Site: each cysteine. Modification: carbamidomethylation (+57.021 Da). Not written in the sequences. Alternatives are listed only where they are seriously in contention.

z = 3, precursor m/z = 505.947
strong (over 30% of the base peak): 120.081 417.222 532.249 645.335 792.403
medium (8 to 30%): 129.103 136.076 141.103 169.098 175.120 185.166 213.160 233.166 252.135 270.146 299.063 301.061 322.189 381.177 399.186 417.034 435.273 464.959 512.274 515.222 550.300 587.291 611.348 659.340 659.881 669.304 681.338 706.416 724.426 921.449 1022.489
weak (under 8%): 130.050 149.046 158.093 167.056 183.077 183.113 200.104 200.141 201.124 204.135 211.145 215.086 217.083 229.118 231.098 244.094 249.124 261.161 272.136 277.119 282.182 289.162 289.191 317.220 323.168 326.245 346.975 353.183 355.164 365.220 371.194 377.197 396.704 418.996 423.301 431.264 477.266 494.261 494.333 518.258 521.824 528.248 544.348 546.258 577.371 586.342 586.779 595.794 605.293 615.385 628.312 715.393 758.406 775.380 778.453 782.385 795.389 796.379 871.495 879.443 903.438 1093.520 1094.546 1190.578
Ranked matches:
1. IVLPATEFLDQNR, confident, 99%
PTMs: none | Molecular formula: C68H110N18O21 | Calculated mass: 1514.8093 Da | Explained intensity: 65% | Cleavages seen: 11 of 12 | Source protein: DCC-interacting protein 13-beta (APPL2, Q8NEU8) | Organism: Homo sapiens
Marked peaks:
120.081	imm F
141.103	int(PA-CO)
158.093	y1-NH3
169.098	int(PA)
175.120	y1
185.166	a2
201.124	int(LD-CO)
211.145	int(LP)
213.160	b2
229.118	int(LD)
231.098	int(TE)
233.166	int(FL-CO)
244.094	int(DQ)
249.124	int(EF-CO)
252.135	int(PAT-H2O)
261.161	int(FL)
270.146	int(PAT)
272.136	y2-NH3
277.119	int(EF)
282.182	int(LPA)
289.162	y2
323.168	y5 2+
326.245	b3
396.704	y6 2+
399.186	int(PATE)
417.222	y3
423.301	b4
494.333	b5
515.222	y4-NH3
532.249	y4
546.258	int(PATEF)
577.371	b6-H2O
595.794	y10 2+
628.312	y5-NH3
645.335	y5
659.340	int(PATEFL)
706.416	b7-H2O
724.426	b7
775.380	y6-NH3
792.403	y6
871.495	b8
903.438	y7-H2O
921.449	y7
1022.489	y8
1093.520	y9
1190.578	y10

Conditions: Sample organism: Homo sapiens. The data were collected using HCD fragmentation.